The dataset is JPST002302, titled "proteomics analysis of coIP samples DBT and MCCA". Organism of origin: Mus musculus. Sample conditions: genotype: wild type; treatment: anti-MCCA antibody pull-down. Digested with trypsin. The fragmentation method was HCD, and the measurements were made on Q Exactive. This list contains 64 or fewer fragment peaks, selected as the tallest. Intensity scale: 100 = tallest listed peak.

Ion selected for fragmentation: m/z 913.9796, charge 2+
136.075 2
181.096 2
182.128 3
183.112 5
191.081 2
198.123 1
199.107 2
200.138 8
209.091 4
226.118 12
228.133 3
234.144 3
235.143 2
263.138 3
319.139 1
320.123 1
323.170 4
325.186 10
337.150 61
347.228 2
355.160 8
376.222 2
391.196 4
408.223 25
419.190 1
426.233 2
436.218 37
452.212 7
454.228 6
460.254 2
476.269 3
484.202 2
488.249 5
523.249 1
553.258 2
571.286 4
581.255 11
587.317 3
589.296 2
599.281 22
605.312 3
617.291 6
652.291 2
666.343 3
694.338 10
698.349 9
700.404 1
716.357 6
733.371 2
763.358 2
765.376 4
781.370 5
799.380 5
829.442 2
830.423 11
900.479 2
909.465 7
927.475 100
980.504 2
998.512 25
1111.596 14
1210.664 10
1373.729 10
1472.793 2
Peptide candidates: unassigned
Measured neutral mass: 1825.945 Da